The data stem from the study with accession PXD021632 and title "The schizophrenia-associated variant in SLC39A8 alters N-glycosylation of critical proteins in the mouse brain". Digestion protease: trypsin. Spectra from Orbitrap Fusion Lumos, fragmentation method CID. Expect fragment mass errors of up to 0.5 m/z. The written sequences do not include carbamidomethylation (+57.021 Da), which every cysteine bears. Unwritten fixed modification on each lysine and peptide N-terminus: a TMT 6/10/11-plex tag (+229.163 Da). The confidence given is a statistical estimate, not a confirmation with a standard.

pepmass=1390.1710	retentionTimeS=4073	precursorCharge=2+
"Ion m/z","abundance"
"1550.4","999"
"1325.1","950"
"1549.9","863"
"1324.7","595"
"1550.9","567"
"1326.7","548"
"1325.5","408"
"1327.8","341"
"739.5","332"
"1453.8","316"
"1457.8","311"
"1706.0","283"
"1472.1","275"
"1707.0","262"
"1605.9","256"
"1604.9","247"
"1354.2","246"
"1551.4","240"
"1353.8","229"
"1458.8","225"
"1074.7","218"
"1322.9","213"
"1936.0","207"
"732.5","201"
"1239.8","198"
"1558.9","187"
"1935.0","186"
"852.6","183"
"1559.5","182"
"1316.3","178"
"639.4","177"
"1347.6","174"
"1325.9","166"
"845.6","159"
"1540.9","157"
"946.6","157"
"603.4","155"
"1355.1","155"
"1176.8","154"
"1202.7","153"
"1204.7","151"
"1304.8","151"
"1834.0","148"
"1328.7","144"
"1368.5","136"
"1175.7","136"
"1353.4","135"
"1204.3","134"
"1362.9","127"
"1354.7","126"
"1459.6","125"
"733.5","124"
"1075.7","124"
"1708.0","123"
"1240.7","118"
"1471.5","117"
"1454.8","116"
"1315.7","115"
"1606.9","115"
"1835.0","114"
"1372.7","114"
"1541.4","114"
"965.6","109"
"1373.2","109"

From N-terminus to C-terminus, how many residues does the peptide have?
21 amino acid residues.

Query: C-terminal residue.
Arginine, R.

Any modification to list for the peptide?
No.

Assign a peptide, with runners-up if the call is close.
FPEELTQTFMSCNLITGMFQR
How sure: 0.99

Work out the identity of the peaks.
603.4,b3
732.5,b4
733.5,b4 M+1
739.5,y6
845.6,b5
852.6,y7
946.6,b6
965.6,y8
1074.7,b7
1075.7,b7 M+1
1175.7,b8
1239.8,y10
1240.7,y10 M+1
1304.8,b9-H2O
1322.9,b9
1326.7,y11
1327.8,y11 M+1
1453.8,b10
1454.8,b10 M+1
1457.8,y12
1458.8,y12 M+1
1540.9,b11
1604.9,y13
1605.9,y13 M+1
1706.0,y14
1707.0,y14 M+1
1834.0,y15
1835.0,y15 M+1
1935.0,y16
1936.0,y16 M+1

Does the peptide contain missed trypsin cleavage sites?
The peptide contains none.

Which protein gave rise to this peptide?
Elongation factor 1-gamma (Eef1g, Q9D8N0), residues 328 to 348.

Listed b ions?
b3, b4, b5, b6, b7, b8, b9, b10 and b11.

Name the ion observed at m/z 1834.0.
The signal at m/z 1834.0 is annotated y15: the last 15 residues (QTFMSCNLITGMFQR), charge 1+.